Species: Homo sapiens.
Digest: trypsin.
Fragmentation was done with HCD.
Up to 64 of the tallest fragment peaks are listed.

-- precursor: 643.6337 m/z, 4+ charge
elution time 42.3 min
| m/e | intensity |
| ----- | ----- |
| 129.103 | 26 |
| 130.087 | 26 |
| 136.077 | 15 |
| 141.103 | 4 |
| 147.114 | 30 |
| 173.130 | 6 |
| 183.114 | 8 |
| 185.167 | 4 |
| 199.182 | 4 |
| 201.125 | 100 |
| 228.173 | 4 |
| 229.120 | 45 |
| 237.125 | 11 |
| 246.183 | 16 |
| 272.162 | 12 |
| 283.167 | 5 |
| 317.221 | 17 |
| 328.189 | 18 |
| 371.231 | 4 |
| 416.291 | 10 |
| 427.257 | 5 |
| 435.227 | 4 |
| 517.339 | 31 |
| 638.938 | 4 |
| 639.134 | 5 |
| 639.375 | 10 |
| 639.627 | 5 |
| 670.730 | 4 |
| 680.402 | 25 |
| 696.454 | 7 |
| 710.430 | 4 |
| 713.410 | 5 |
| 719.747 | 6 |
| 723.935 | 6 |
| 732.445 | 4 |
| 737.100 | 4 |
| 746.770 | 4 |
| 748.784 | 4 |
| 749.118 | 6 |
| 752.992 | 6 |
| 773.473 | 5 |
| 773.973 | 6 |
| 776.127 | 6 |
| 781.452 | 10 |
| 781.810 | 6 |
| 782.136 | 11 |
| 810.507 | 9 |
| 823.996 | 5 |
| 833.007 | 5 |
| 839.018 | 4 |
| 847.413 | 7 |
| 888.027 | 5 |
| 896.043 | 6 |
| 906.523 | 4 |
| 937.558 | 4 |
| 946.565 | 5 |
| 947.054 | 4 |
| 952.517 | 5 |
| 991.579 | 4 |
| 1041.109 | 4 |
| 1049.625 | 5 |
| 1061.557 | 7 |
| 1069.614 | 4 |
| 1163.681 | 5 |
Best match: DLVVLVSRRKPLKDGNTYTVAVK, 0.99
Elemental formula: C115H199N33O33
Theoretical neutral mass: 2570.4908 Da
Mass error: +5.8 ppm
From protein: Acetyl-coenzyme A thioesterase (ACOT12, Q8WYK0)
Protein positions: 450-472
Taxon: Homo sapiens
Stretches of unproven order: D1-L2, L5-K13
Identified fragments:
129.103  y1-18
130.087  y1-17
136.077  Imm-Y
147.114  y1
201.125  a2
228.173  y2-18
229.120  b2
246.183  y2
272.162  internal TVA
317.221  y3
328.189  b3
371.231  internal TVAV
416.291  y4
427.257  b4
435.227  internal YTVA
517.339  y5
639.134  p-18^4
639.375  p-17^4
639.627  p-17^4+i
680.402  y6
748.784  y20^3
749.118  y20^3+i
752.992  b13^2
781.452  y7
781.810  y21^3
810.507  b14^2
839.018  b15^2
896.043  b16^2
937.558  b17-18^2
946.565  b17^2
952.517  y9
1069.614  b19-18^2
1163.681  b21^2